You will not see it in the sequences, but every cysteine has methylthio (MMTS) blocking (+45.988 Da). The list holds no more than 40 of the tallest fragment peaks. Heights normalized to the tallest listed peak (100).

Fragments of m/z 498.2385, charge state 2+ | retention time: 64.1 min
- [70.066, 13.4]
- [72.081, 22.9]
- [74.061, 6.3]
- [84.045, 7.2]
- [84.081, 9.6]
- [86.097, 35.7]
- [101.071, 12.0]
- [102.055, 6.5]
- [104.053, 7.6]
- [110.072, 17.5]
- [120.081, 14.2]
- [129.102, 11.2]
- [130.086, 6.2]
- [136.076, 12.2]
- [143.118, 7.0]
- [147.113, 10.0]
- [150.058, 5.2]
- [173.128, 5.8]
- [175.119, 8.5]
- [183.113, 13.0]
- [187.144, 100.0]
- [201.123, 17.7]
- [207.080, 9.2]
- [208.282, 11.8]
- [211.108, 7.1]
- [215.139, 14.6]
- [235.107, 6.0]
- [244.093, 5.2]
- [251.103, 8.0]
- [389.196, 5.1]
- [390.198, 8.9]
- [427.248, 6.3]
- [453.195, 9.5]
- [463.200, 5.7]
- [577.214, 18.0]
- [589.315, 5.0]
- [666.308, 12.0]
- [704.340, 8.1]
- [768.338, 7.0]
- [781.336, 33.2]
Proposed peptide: TLDFENEK [confident]
PTMs: none; Theoretical neutral mass: 994.4607 Da; Mass error: +1.7 ppm; Intensity explained: 53%; Precursor neutral mass: 994.462 Da; Stretches of unproven order: T1-L2, F4-E5, N6-E7
Labelled peaks:
- [70.066, 13.4] (?)
- [72.081, 22.9] (?)
- [74.061, 6.3] (a1)
- [84.045, 7.2] (imm. E-H2O)
- [84.081, 9.6] (imm. K-NH3)
- [86.097, 35.7] (imm. L/I)
- [101.071, 12.0] (?)
- [102.055, 6.5] (imm. E)
- [104.053, 7.6] (?)
- [110.072, 17.5] (?)
- [120.081, 14.2] (imm. F)
- [129.102, 11.2] (y1-H2O)
- [130.086, 6.2] (y1-NH3)
- [136.076, 12.2] (?)
- [143.118, 7.0] (?)
- [147.113, 10.0] (y1)
- [150.058, 5.2] (?)
- [173.128, 5.8] (?)
- [175.119, 8.5] (?)
- [183.113, 13.0] (?)
- [187.144, 100.0] (a2)
- [201.123, 17.7] (?)
- [207.080, 9.2] (?)
- [208.282, 11.8] (?)
- [211.108, 7.1] (?)
- [215.139, 14.6] (b2)
- [235.107, 6.0] (?)
- [244.093, 5.2] (int(EN))
- [251.103, 8.0] (?)
- [389.196, 5.1] (?)
- [390.198, 8.9] (y3)
- [427.248, 6.3] (?)
- [453.195, 9.5] (?)
- [463.200, 5.7] (?)
- [577.214, 18.0] (?)
- [589.315, 5.0] (?)
- [666.308, 12.0] (y5)
- [704.340, 8.1] (?)
- [768.338, 7.0] (?)
- [781.336, 33.2] (y6)

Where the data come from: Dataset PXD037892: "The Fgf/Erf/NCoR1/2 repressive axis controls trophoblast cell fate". In terms of species, the sample is from Mus musculus. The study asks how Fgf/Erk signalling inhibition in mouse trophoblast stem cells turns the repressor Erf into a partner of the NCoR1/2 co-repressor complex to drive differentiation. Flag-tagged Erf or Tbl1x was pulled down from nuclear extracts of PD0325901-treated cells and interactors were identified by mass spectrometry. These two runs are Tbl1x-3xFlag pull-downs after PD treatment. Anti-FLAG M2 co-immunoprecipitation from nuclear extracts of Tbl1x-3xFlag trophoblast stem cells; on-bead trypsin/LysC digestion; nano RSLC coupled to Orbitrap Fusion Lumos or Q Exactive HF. Cleavage enzyme: trypsin. The fragments were produced by HCD.